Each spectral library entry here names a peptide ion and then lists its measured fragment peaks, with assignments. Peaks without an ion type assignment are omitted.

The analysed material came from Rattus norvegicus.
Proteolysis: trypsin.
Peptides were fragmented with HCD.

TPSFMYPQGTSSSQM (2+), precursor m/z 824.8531
101.07	23	immonium Q
120.08	15	immonium F
136.08	13	immonium Y
150.06	22	y1
175.07	16	internal SS
189.09	15	internal TS
199.11	14	b2
216.10	52	internal SQ
226.12	12	internal PQ
260.11	51	y2-H2O
261.09	45	y2-NH3
278.12	50	y2
332.16	15	internal PSF
348.12	27	y3-NH3
365.15	24	y3
384.19	13	internal PQGT
415.20	11	b4-H2O
433.21	18	b4
452.18	11	y4
539.21	11	y5
546.24	23	b5-H2O
564.25	50	b5
626.27	19	internal PSFMY
697.29	12	y7
699.32	38	a6
709.30	55	b6-H2O
727.31	87	b6
905.36	22	y9-NH3
922.39	100	y9
952.42	26	b8
1009.44	17	b9
1085.45	12	y10
1092.49	15	b10-H2O
1110.49	23	b10
1179.52	14	b11-H2O
Confidence: 0.99

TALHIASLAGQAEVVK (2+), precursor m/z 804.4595
110.07	25	immonium H
129.10	7	y1-H2O
147.11	20	y1
246.18	15	y2
251.15	16	internal LH
395.24	25	a4
423.23	91	b4
508.32	16	a5
536.32	68	b5
567.81	7	b12²⁺
607.36	31	b6
632.34	28	b13²⁺
661.88	58	y13²⁺
694.39	7	b7
718.42	12	y14²⁺
730.42	33	y7
731.41	16	b15²⁺
789.47	7	b8-H2O
795.95	14	parent-NH3²⁺
801.45	32	y8
878.51	14	b9
914.53	15	y9
1001.56	33	y10
1072.60	100	y11
1185.69	39	y12
1263.68	10	b13
Confidence: 0.99

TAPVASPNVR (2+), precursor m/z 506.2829
145.10	13	a2
169.13	46	internal PV-CO
173.09	9	b2
175.12	12	y1
197.13	30	internal PV
268.17	10	internal APV
270.14	4	b3
351.20	1	b4-H2O
355.20	3	internal PVAS
411.24	4	y8-H2O²⁺
420.24	100	y8²⁺
467.27	4	y4-H2O
485.28	11	y4
572.32	19	y5
643.35	80	y6
742.42	19	y7
839.47	18	y8
Confidence: 0.99